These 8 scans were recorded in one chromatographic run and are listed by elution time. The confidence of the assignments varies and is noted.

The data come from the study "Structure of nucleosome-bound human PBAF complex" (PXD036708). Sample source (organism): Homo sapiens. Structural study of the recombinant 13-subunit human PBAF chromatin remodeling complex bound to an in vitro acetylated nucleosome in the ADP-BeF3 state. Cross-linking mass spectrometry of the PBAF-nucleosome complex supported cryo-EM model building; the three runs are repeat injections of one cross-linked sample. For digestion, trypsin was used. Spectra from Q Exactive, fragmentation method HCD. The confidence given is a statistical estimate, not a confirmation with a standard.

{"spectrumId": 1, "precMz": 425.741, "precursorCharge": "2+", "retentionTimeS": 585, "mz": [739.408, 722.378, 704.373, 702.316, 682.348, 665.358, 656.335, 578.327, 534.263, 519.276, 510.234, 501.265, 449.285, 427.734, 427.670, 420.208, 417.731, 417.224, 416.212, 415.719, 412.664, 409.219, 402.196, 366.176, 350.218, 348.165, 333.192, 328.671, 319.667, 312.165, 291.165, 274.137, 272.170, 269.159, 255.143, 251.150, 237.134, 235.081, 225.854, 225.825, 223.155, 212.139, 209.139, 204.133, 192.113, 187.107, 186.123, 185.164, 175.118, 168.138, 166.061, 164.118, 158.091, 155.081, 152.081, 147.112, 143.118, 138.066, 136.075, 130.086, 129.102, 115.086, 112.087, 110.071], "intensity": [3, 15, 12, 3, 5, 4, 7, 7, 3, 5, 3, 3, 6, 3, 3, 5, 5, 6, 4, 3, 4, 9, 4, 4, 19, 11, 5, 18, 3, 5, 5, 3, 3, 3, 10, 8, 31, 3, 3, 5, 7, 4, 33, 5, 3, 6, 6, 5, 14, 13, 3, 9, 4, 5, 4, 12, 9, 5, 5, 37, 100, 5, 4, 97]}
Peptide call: unassigned
Observed mass: 849.467 Da

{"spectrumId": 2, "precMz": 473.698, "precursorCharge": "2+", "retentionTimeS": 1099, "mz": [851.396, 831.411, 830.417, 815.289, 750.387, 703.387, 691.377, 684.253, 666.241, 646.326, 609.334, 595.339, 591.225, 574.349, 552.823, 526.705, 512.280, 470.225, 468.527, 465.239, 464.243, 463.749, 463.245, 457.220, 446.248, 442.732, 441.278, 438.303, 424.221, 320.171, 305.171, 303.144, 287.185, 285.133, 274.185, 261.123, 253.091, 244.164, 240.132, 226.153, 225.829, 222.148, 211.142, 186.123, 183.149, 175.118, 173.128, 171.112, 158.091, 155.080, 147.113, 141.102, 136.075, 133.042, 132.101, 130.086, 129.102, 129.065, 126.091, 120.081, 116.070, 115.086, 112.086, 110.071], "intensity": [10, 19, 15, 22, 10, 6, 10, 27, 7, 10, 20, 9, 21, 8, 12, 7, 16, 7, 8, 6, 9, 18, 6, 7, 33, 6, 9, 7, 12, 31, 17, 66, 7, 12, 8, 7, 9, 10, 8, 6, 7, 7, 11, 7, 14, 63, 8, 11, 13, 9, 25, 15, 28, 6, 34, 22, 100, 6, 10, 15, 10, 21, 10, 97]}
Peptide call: no peptide assigned
Observed mass: 945.381 Da

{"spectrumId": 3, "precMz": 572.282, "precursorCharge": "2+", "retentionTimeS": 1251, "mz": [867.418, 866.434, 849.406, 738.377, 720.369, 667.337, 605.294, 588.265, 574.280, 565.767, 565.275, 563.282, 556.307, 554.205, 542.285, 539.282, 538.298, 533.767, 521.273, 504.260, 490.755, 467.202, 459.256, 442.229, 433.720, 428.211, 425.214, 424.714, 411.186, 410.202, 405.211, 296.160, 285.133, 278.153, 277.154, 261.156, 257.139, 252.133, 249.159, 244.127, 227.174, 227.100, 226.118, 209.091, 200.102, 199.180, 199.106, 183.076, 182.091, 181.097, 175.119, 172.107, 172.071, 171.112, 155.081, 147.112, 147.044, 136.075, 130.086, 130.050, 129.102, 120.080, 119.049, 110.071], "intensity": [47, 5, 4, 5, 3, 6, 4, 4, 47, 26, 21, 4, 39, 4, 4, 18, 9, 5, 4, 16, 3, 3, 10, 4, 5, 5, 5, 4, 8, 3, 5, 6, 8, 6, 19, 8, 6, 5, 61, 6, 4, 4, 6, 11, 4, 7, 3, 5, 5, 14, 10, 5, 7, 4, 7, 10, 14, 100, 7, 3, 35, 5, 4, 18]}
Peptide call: YIQ(-nh3)AEPPTNK
How sure: moderate, 70%
Observed mass: 1142.549 Da
Ions assigned: 147.112 is y1, 261.156 is y2, 459.256 is y4, 556.307 is y5, 867.418 is y8, 490.755 is y9^2+, 277.154 is b2, 588.265 is b5, 129.102 is y1-18, 130.086 is y1-17, 244.127 is y2-17, 442.229 is y4-17, 538.298 is y5-18, 539.282 is y5-17, 667.337 is y6-18, 738.377 is y7-18, 849.406 is y8-18, 249.159 is a2, 563.282 is parent-18^2+, 155.081 is int Q(-nh3)A-28, 171.112 is int PT-28, 181.097 is int PT-18, 183.076 is int Q(-nh3)A, 199.106 is int PT, 296.160 is int IQ(-nh3)A, 410.202 is int PPTN, 136.075 is Imm-Y

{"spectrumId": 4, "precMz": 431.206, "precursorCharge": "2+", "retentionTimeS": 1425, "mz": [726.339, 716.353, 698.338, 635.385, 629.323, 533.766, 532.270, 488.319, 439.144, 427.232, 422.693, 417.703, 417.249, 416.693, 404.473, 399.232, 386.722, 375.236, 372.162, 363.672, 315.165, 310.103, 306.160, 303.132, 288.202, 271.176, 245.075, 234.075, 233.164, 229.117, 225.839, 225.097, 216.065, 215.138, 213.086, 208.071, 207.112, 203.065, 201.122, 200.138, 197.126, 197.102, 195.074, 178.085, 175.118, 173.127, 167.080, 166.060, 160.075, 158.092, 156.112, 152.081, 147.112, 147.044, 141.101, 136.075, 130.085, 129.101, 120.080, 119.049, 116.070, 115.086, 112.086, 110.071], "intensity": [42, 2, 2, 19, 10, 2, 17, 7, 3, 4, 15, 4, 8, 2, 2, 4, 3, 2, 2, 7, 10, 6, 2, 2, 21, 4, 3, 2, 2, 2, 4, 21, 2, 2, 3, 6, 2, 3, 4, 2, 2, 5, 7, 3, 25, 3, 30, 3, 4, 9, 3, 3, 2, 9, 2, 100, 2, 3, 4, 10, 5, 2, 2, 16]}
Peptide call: unknown
Observed mass: 860.397 Da

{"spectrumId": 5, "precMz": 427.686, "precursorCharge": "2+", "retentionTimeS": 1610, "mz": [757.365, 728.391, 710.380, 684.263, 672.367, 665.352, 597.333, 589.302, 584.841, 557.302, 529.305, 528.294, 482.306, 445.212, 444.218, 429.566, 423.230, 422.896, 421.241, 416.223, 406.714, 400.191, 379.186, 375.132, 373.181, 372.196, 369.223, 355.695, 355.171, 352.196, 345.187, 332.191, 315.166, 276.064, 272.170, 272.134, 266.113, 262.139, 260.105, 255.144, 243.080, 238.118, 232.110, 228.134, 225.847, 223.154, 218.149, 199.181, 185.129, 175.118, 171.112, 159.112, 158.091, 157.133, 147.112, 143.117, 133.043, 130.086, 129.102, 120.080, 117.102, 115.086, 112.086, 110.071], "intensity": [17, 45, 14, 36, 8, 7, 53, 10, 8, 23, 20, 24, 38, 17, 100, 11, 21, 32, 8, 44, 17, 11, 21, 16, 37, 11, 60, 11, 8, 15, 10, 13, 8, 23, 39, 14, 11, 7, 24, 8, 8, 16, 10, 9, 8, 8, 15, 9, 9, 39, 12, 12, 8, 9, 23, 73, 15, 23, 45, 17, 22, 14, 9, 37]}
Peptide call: GIC(cam)DFDK
How sure: very weak, 35%
Observed mass: 853.357 Da
Ions assigned: 147.112 is y1, 262.139 is y2, 684.263 is y5, 171.112 is b2, 129.102 is y1-18, 130.086 is y1-17, 143.117 is a2, 120.080 is Imm-F, 133.043 is Imm-C(cam)

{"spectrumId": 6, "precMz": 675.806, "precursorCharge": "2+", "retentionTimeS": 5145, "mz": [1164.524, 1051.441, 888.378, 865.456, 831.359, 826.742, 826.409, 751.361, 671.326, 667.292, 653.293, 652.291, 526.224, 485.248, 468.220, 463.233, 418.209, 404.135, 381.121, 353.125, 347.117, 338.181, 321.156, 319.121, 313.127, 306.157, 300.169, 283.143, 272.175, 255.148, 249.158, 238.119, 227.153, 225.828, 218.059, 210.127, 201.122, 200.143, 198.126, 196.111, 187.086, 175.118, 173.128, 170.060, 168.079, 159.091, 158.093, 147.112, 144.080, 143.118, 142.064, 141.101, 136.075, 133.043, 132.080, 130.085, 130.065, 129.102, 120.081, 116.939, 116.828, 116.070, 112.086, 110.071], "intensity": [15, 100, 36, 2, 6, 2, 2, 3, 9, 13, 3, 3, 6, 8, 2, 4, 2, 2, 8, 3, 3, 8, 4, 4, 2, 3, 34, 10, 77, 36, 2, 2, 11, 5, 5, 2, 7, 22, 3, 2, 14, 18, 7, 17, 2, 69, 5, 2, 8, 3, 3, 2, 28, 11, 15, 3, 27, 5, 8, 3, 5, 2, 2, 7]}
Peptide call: WLYGC(cam)WFYR
How sure: very strong, 99%
Calculated mass: 1349.6015 Da | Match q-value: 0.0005 | Taxon: Homo sapiens | Observed mass: 1349.597 Da | Stretches of unproven order: none
Ions assigned: 175.118 is y1, 338.181 is y2, 485.248 is y3, 671.326 is y4, 831.359 is y5, 888.378 is y6, 1051.441 is y7, 526.224 is y7^2+, 1164.524 is y8, 300.169 is b2, 463.233 is b3, 158.093 is y1-17, 321.156 is y2-17, 468.220 is y3-17, 272.175 is a2, 667.292 is parent-17^2+, 218.059 is int GC(cam), 319.121 is int C(cam)W-28, 347.117 is int C(cam)W, 381.121 is int YGC(cam), 404.135 is int GC(cam)W, 112.086 is Imm-R-17, 120.081 is Imm-F, 133.043 is Imm-C(cam), 136.075 is Imm-Y, 159.091 is Imm-W

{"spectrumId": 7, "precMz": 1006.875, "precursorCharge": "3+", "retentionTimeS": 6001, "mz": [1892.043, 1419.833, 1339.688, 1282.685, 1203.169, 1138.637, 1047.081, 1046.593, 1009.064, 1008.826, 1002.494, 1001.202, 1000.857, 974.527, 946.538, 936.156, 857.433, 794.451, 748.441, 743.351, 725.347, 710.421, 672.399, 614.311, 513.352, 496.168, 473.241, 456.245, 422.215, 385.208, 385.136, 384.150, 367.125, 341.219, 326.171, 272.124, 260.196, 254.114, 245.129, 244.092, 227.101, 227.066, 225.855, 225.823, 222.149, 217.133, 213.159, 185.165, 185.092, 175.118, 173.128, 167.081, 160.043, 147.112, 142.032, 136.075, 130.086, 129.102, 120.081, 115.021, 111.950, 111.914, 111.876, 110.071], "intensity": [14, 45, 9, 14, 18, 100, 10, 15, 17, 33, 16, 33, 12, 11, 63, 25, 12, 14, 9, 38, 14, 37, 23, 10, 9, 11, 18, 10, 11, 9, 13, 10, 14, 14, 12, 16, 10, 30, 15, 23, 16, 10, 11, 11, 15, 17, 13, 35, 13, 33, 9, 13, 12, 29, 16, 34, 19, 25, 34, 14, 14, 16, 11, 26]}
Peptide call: LVQN(deam)GTEPSSLPFLDPNARPLVPEVSIK
How sure: strong, 85%
Calculated mass: 3017.6074 Da | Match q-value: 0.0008 | Taxon: Homo sapiens | Observed mass: 3017.603 Da | Stretches of unproven order: L1-V2, G5-T6, P8-S9, S10-L11, P12-D15, P16-V22, P23-S26
Ions assigned: 147.112 is y1, 260.196 is y2, 672.399 is y6, 1419.833 is y13, 710.421 is y13^2+, 1892.043 is y17, 946.538 is y17^2+, 1046.593 is y19^2+, 1138.637 is y21^2+, 1203.169 is y22^2+, 1339.688 is y25^2+, 936.156 is y26^3+, 213.159 is b2, 341.219 is b3, 456.245 is b4, 614.311 is b6, 743.351 is b7, 129.102 is y1-18, 130.086 is y1-17, 725.347 is b7-18, 185.165 is a2, 1000.857 is parent-18^3+, 1001.202 is parent-17^3+, 167.081 is int PS-18, 185.092 is int PS, 217.133 is int PF-28, 227.101 is int EP, 244.092 is int QN(deam), 245.129 is int PF, 254.114 is int PSS-18, 272.124 is int PSS, 326.171 is int LDP, 385.208 is int PSSL, 473.241 is int PFLD, 120.081 is Imm-F

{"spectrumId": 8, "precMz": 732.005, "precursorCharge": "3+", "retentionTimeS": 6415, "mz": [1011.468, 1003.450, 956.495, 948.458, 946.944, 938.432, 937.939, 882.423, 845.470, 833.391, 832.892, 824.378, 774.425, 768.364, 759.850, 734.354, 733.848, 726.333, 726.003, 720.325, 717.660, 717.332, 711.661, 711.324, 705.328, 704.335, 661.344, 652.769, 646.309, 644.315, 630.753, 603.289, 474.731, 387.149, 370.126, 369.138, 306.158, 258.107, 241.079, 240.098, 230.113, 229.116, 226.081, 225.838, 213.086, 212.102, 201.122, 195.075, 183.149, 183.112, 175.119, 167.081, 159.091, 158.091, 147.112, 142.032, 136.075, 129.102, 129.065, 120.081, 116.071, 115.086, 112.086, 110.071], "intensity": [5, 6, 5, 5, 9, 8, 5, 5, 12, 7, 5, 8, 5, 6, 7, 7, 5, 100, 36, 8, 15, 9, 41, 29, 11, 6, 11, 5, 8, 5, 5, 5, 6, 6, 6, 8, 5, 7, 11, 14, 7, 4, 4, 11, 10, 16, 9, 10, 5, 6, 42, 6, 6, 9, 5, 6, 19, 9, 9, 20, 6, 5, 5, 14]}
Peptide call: QEEVEQTPLQEALNQLMR, carrying a calcium ion in place of two protons (+37.947 Da) at an undetermined site
How sure: weak, 40%
Observed mass: 2192.993 Da
Ions assigned: 175.119 is y1, 306.158 is y2, 661.344 is y5, 774.425 is y6, 845.470 is y7, 603.289 is y15^3+, 646.309 is y16^3+, 258.107 is b2, 387.149 is b3, 158.091 is y1-17, 644.315 is y5-17, 240.098 is b2-18, 241.079 is b2-17, 369.138 is b3-18, 370.126 is b3-17, 230.113 is a2, 726.003 is parent-18^3+, 726.333 is parent-17^3+, 112.086 is Imm-R-17